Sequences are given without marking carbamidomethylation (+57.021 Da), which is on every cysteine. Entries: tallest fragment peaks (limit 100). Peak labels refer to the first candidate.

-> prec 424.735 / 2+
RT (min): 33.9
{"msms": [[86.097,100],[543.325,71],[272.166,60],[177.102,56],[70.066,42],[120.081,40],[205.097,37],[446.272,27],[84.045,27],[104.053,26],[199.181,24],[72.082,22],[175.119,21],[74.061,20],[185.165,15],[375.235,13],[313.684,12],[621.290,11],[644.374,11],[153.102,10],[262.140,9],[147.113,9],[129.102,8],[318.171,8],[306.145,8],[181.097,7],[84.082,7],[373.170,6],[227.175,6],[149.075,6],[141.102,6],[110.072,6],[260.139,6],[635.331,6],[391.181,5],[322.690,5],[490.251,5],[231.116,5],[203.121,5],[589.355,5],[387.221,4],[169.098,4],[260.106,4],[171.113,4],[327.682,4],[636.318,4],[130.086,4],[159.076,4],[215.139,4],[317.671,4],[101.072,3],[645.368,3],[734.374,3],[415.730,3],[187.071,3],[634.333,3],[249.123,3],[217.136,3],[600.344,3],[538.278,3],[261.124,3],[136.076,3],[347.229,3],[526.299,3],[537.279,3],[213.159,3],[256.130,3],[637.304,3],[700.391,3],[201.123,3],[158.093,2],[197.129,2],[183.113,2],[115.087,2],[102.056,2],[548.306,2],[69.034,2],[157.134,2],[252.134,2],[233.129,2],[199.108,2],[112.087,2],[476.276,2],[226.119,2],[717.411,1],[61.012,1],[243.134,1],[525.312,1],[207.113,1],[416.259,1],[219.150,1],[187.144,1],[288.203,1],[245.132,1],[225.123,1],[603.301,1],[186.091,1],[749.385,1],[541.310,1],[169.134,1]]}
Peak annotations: y1 at 175.119, y2 at 288.203, y3 at 375.235, y4 at 446.272, y5 at 543.325, y5²⁺ at 272.166, y6 at 644.374, y6²⁺ at 322.690, b2 at 205.097, b3 at 306.145, y1-NH3 at 158.093, y5-H2O at 525.312, y5-NH3 at 526.299, y6-H2O²⁺ at 313.684, y7-H2O²⁺ at 387.221, a2 at 177.102, precursor-H2O²⁺ at 415.730, PA-CO internal at 141.102, AS internal at 159.076, PA internal at 169.098, TP-CO internal at 171.113, TP-H2O internal at 181.097, SI-H2O internal at 183.113, TP internal at 199.108, SI internal at 201.123, FT internal at 249.123, PAS internal at 256.130, imm(P) at 70.066, imm(T) at 74.061, imm(L/I) at 86.097, imm(R-NH3) at 112.087, imm(F) at 120.081
Peptide candidates:
1. GFTPASIR [0.99]
PTMs: none
Monoisotopic mass: 847.4552 Da
Organism: Myxococcus xanthus

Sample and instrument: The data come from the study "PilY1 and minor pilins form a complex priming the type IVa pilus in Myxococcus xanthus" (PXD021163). Material from Myxococcus xanthus DK 1622 was analysed. Conditions of this sample: strain: DK1622 derivative. Enzymatic digestion was performed using trypsin. MS instrument: Q Exactive.